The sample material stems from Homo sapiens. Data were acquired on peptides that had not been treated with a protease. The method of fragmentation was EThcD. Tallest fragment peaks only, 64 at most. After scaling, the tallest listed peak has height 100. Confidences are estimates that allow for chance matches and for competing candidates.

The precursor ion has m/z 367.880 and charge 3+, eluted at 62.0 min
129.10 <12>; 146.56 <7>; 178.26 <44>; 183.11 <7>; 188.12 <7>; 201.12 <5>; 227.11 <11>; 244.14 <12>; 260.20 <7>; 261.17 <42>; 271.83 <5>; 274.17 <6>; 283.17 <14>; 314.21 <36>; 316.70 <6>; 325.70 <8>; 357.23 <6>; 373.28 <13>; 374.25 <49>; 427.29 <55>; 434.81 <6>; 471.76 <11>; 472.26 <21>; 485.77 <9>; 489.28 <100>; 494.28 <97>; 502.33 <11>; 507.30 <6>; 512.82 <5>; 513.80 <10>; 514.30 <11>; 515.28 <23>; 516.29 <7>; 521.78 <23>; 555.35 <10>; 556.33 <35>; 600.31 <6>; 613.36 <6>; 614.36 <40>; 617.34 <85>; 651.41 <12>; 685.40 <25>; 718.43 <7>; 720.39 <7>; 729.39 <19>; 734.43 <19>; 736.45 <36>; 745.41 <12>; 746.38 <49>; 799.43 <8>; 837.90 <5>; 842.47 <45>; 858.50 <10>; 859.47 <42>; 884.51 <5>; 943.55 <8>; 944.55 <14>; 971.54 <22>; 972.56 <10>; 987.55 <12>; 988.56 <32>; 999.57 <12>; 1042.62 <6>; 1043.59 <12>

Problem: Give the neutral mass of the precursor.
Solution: 1100.618 Da, obtained as 3 × (m/z − 1.00728).

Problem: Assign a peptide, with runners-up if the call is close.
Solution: SRLDQELKL
Posterior probability: 0.99
Other candidates: none close

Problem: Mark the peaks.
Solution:
  260.20 y2
  373.28 y3
  502.33 y4
  745.41 y6
  858.50 y7
  614.36 z5
  729.39 z6
  842.47 z7
  244.14 b2
  357.23 b3
  472.26 b4
  600.31 b5
  485.77 b8++
  261.17 c2
  374.25 c3
  489.28 c4
  617.34 c5
  746.38 c6
  859.47 c7
  987.55 c8
  494.28 c8++
  613.36 y5-NH3
  227.11 b2-NH3

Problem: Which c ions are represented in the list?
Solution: c2, c3, c4, c5, c6, c7 and c8.

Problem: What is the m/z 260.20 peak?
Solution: The peak at m/z 260.20 is the ion y2, which here means the last 2 residues (KL), charge 1+.

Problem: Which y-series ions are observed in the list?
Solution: y2, y3, y4, y6 and y7.